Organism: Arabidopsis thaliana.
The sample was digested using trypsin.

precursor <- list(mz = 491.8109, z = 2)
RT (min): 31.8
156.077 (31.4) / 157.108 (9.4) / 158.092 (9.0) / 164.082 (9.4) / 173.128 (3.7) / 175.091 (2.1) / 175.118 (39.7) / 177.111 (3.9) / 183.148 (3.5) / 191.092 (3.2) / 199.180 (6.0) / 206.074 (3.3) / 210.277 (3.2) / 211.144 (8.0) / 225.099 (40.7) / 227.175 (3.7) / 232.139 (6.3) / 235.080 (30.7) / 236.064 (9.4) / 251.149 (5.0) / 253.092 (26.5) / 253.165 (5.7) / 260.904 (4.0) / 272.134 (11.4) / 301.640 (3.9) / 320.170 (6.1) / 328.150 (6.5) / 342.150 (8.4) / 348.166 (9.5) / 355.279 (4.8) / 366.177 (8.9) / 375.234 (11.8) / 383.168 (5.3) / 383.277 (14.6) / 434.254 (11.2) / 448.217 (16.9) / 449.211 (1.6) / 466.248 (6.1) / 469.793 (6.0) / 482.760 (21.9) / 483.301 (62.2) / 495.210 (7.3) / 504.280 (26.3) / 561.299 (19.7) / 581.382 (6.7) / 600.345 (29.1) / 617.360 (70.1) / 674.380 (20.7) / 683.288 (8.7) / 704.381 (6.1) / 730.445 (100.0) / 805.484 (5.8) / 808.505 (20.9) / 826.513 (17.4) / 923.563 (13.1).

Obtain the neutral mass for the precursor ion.
981.607 Da, where the mass equals 2 times (m/z − 1.00728).

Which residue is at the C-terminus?
Arginine, R.

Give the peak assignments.
ion	m/z
y1 +R	175.12
y5	600.35
y7 +LI	826.51
b3 +RLI	383.28
b5 +PT	581.38
b7 +LN	808.51
y1-H2O	157.11
y1-NH3	158.09
y2-NH3	272.13
b2-NH3	253.17
a3	355.28
precursor-NH3^2+	483.30

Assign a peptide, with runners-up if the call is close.
RLIPTLNR
Confidence: 0.90
Probable co-eluting peptide: STHGYHIILSEGR, charge 3, m/z 490.59; its peaks: y2 232.14, b4 383.17, y4 448.22, y5 561.30, y6 674.38, b6 683.29